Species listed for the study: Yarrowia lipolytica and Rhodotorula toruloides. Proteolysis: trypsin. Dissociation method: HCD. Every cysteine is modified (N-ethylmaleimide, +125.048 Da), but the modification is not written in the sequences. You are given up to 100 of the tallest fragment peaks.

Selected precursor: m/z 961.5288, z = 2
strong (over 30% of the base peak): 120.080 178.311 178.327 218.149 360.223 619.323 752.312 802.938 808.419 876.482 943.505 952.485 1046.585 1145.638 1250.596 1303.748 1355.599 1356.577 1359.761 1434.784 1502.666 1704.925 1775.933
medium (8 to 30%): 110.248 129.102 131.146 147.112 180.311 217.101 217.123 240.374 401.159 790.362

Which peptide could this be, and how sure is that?
VAFTGSTLVGRTIMQAAAK
Confidence: confident, 99%
Close rivals: none

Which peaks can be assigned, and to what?
  147.112 y1 +K
  218.149 y2 +A
  360.223 y4 +AA
  619.323 y6 +MQ
  1046.585 y10
  1145.638 y11 +V
  1359.761 y13 +TL
  802.938 y16++ +TGS
  876.482 b9
  1303.748 b13
  1434.784 b14 +M
  1704.925 b17 +QAA
  1775.933 b18 +A
  129.102 y1-H2O
  120.080 immonium F

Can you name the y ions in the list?
y1, y2, y4, y6, y10, y11, y13 and y16.

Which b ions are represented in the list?
b9, b13, b14, b17 and b18.

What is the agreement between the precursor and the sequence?
The calculated value is m/z 961.5300, and the resulting error is -1.3 ppm.